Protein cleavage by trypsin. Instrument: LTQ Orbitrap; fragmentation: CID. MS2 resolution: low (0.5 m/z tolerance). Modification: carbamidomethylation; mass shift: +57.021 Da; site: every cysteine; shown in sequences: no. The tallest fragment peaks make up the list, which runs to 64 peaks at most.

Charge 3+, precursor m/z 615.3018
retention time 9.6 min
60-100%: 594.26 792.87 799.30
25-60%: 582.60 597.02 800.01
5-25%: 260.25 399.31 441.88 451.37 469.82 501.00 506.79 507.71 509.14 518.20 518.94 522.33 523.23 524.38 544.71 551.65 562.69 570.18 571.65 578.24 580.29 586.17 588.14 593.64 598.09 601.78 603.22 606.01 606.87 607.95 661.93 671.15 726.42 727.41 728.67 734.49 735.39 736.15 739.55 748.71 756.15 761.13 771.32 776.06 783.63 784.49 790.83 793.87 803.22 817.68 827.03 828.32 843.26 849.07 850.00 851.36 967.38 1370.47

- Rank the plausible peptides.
  1) VM[Oxidation]KEQAEGQATHEELK - confident

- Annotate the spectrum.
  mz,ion
792.87,b14^2
799.30,y14^2
582.60,y15^3
735.39,y13^2
506.79,y9^2
827.03,y7
518.20,y4
756.15,y6
571.65,y10^2
671.15,y12^2
509.14,b9^2
849.07,b15^2
586.17,b11-H2O^2
544.71,b10^2
783.63,b14-H2O^2

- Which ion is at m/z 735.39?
  The peak at m/z 735.39 belongs to y13^2, i.e. the last 13 residues (EQAEGQATHEELK), charge 2+.

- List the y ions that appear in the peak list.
  y4, y6, y7, y9, y10, y12, y13, y14 and y15.

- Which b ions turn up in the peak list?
  b9, b10, b14 and b15.

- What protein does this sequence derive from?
  Argininosuccinate synthase (argG, A0A2T5IMJ8), residues 400 to 415.